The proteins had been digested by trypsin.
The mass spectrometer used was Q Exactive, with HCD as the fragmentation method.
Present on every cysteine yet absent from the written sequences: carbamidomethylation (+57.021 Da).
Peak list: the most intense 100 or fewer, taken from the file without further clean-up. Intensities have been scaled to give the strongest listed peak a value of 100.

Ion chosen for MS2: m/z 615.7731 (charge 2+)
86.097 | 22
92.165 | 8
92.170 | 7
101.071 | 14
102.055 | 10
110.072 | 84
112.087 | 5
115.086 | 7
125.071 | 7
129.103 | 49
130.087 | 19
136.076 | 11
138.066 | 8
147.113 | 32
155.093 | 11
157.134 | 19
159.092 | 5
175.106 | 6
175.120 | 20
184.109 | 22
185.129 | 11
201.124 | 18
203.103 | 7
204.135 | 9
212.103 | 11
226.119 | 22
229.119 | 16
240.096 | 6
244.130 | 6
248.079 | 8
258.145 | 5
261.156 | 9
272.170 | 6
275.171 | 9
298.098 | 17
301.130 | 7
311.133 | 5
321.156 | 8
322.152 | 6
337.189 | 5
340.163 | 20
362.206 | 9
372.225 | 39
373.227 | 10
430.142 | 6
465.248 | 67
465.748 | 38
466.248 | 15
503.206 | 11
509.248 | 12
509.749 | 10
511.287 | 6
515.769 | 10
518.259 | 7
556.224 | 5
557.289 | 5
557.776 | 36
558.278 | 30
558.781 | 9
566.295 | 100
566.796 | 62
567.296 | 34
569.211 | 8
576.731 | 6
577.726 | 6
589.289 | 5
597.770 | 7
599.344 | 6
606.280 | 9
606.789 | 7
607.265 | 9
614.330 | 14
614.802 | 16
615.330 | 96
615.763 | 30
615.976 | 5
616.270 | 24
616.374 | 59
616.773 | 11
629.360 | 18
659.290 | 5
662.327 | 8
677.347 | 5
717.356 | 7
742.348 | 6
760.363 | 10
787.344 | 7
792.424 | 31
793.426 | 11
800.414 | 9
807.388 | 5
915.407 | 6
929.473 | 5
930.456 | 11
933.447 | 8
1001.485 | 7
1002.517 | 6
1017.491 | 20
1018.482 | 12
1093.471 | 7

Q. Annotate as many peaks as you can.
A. 147.113 is y1 +K | 261.156 is y2 +N | 362.206 is y3 +T | 662.327 is y5 +WN | 933.447 is y8 +GDV | 1093.471 is y9 +C | 298.098 is b2 +HC | 569.211 is b5 +GDV | 129.103 is y1-H2O | 130.087 is y1-NH3 | 244.130 is y2-NH3 | 607.265 is prec-NH3++ | 110.072 is imm H | 159.092 is imm W

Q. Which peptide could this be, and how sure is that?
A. HCGDVWNTNK
How sure: confident
Alternatives: none in contention

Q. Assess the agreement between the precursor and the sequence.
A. The error is +5.6 ppm, given a calculated m/z of 615.7697.

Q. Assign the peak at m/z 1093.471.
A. The m/z 1093.471 peak is y9, meaning the last 9 residues (CGDVWNTNK), charge 1+.

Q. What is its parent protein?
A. Coiled-coil domain-containing protein 127 (Ccdc127, Q3TC33), residues 218 to 227.